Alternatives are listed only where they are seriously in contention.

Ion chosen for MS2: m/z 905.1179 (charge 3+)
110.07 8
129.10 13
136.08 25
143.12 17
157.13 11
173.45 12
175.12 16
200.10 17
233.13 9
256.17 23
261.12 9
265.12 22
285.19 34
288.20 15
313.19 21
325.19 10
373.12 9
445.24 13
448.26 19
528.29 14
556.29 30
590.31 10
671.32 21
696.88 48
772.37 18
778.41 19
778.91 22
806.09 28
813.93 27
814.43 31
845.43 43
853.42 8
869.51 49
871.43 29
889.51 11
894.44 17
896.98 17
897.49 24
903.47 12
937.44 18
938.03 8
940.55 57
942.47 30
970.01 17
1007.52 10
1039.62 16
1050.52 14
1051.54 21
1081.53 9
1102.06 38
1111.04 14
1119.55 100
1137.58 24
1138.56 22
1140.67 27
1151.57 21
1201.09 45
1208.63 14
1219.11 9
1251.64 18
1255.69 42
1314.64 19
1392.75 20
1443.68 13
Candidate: AAGIYPYFRPISSEQNTEVLMNGR (prob. 0.60)
Fragment annotation: 136.08: imm(Y), 175.12: y1, 200.10: b3, 285.19: a4, 313.19: b4, 590.31: y5, 1111.04: y19-NH3 2+, 1119.55: y19 2+, 1201.09: y20 2+
Likely co-fragmented peptide: AIAYHDTVAPLLEEIR (2+), giving 256.17: b3, 288.20: y2, 556.29: b5, 671.32: b6, 772.37: b7, 869.51: y7, 871.43: b8, 940.55: y8, 942.47: b9, 1039.62: y9, 1140.67: y10, 1255.69: y11, 1392.75: y12

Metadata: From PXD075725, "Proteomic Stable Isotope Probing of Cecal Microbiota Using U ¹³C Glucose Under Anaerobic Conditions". Enzymatic digestion was performed using trypsin. Run on Orbitrap Fusion Lumos, fragmented with HCD.